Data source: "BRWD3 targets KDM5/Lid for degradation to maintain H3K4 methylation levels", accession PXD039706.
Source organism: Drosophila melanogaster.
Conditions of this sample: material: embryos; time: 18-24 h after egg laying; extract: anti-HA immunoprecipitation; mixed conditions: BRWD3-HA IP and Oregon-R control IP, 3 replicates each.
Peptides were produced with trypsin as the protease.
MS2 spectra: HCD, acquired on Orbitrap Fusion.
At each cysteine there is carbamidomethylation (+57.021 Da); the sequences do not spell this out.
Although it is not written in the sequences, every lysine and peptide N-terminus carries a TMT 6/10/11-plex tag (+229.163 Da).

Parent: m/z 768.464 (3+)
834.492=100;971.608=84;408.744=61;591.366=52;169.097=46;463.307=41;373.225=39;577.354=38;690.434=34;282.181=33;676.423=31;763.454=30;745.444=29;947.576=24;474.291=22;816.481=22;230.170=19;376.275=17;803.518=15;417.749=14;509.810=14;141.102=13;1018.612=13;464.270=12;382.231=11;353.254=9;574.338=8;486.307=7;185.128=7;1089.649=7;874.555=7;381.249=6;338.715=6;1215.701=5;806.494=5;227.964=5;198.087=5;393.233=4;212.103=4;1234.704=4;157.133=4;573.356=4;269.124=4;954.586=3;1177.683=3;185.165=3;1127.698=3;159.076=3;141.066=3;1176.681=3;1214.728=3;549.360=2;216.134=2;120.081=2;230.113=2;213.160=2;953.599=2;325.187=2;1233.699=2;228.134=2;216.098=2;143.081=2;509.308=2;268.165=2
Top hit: YALVSAIAASGVPALVQSK [confident]
Modifications: only the fixed ones
Elemental formula: C100[13C]8H181N23[15N]2O29
Theoretical neutral mass: 2302.3666 Da
Intensity explained: 80%
Backbone bonds with an ion: 18 of 18
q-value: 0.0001
Order taken from the database: none
Interpreted peaks:
376.28: y1
463.31: y2
591.37: y3
690.43: y4
803.52: y5
874.56: y6
971.61: y7
486.31: y7^2+
1127.70: y9
1214.73: y10
393.23: b1
464.27: b2
577.35: b3
676.42: b4
763.45: b5
834.49: b6
947.58: b7
1018.61: b8
1089.65: b9
1176.68: b10
1233.70: b11
573.36: y3-H2O
574.34: y3-NH3
953.60: y7-H2O
954.59: y7-NH3
745.44: b5-H2O
816.48: b6-H2O
1215.70: b11-H2O
549.36: a3
806.49: a6
141.07: internal-SA-H2O
141.10: internal-PA-CO
143.08: internal-AA
157.13: internal-AL-CO
159.08: internal-SA
169.10: internal-PA
185.13: internal-AL
185.17: internal-LV-CO
198.09: internal-QS-H2O
212.10: internal-AAS-H2O
213.16: internal-LV
216.10: internal-QS
228.13: internal-VQ
230.11: internal-AAS
268.17: internal-VPA
282.18: internal-PAL
325.19: internal-GVPA
381.25: internal-VPAL
509.31: internal-PALVQ
230.17: whole tag
1177.68: b10 isotope